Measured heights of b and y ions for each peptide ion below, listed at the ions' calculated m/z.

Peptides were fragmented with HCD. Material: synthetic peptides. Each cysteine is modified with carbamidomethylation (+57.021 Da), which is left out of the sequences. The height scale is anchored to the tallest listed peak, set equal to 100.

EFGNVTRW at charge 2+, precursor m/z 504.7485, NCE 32
	205.097 <12> "y1+"
	277.118 <5> "b2+"
	334.140 <1> "b3+"
	361.198 <23> "y2+"
	462.246 <77> "y3+"
	561.314 <48> "y4+"
	675.357 <19> "y5+"
	732.379 <100> "y6+"
	804.400 <2> "b7+"
	879.447 <6> "y7+"

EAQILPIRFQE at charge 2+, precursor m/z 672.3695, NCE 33
	148.060 <4> "y1+"
	201.087 <9> "b2+"
	329.146 <67> "b3+"
	395.216 <4> "y6++"
	442.230 <33> "b4+"
	579.289 <5> "y4+"
	789.425 <100> "y6+"
	902.509 <47> "y7+"
	921.552 <3> "b8+"
	1015.594 <20> "y8+"

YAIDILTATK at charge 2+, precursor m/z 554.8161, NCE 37
	147.113 <16> "y1+"
	235.108 <100> "b2+"
	248.160 <36> "y2+"
	319.198 <40> "y3+"
	348.192 <4> "b3+"
	420.245 <75> "y4+"
	463.219 <10> "b4+"
	533.329 <43> "y5+"
	646.413 <44> "y6+"
	761.440 <83> "y7+"
	874.524 <57> "y8+"
	945.562 <28> "y9+"

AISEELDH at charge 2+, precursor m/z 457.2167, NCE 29
	156.077 <32> "y1+"
	185.128 <21> "b2+"
	271.104 <29> "y2+"
	272.160 <2> "b3+"
	384.188 <12> "y3+"
	513.230 <13> "y4+"
	642.273 <9> "y5+"
	729.305 <100> "y6+"

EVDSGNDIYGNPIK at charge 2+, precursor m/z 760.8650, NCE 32
	147.113 <26> "y1+"
	229.118 <19> "b2+"
	260.197 <8> "y2+"
	344.145 <5> "b3+"
	357.250 <86> "y3+"
	471.293 <14> "y4+"
	488.199 <1> "b5+"
	517.269 <3> "y9++"
	528.314 <61> "y5+"
	602.242 <6> "b6+"
	691.377 <100> "y6+"
	717.269 <4> "b7+"
	804.461 <34> "y7+"
	830.353 <3> "b8+"
	919.488 <32> "y8+"
	1033.531 <19> "y9+"
	1090.553 <35> "y10+"
	1177.585 <30> "y11+"
	1292.612 <55> "y12+"

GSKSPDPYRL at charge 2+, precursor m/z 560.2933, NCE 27
	145.061 <2> "b2+"
	273.156 <23> "b3+"
	288.203 <1> "y2+"
	360.188 <41> "b4+"
	380.703 <2> "y6++"
	424.219 <3> "y7++"
	457.241 <2> "b5+"
	488.267 <19> "y8++"
	494.746 <4> "b9++"
	531.783 <5> "y9++"
	548.319 <67> "y4+"
	572.267 <27> "b6+"
	663.346 <5> "y5+"
	760.399 <100> "y6+"
	847.431 <64> "y7+"
	975.526 <2> "y8+"

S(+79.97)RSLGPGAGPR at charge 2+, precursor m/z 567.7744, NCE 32
	175.119 <12> "y1+"
	272.172 <3> "y2+"
	324.107 <5> "b2+"
	329.193 <7> "y3+"
	457.252 <4> "y5+"
	484.275 <100> "y10++"
	524.223 <3> "b4+"
	554.305 <19> "y6+"
	611.326 <41> "y7+"
	724.410 <18> "y8+"
	811.442 <48> "y9+"